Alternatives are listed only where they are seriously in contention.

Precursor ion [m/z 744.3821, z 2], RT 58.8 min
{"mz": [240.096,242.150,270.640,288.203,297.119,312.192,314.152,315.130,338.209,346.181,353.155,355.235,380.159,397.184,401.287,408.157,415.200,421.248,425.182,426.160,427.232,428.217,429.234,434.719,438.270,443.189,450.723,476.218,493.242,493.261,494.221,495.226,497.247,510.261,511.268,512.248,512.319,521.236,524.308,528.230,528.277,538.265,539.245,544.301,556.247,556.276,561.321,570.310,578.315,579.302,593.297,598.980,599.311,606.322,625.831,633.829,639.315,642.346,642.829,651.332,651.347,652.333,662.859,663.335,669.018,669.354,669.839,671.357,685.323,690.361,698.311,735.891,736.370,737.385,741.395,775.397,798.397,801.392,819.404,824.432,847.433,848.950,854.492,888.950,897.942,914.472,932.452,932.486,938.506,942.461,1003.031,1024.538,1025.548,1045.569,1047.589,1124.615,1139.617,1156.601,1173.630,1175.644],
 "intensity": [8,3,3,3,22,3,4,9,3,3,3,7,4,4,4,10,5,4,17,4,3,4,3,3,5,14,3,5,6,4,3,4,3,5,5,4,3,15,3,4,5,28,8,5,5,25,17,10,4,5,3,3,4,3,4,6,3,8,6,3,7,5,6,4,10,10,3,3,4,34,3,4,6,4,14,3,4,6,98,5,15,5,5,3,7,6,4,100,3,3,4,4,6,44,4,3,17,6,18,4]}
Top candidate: EGQQLIEEC[+57.0215]LLR [very strong, 99%]
Modifications: carbamidomethylation on C9 | Precursor mass error: +3.1 ppm | Intensity explained: 60% | Bond coverage: 9 of 11 | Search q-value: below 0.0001 | Residues whose order the peaks leave open: E1-G2, L11-R12
Fragment matches: y2 288.203, y3 401.287, y4 561.321, y5 690.361, y6 819.404, y7 932.486, y8 1045.569, y9 1173.630, y10 2+ 651.347, b3 315.130, b4 443.189, b5 556.276, b6 669.354, b7 798.397, y6-H2O 801.392, y7-H2O 914.472, y9-NH3 1156.601, y9-H2O 2+ 578.315, y10-H2O 2+ 642.346, y10-NH3 2+ 642.829, b3-H2O 297.119, b4-H2O 425.182, b4-NH3 426.160, b5-H2O 538.265, b5-NH3 539.245, b6-NH3 652.333, a5 528.277, internal-QL 242.150, internal-QLI 355.235, internal-GQQL 427.232

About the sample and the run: Material from Adineta vaga was analysed. The sample: material: whole animal soluble protein extract. Proteolysis: trypsin. Measured on timsTOF Pro.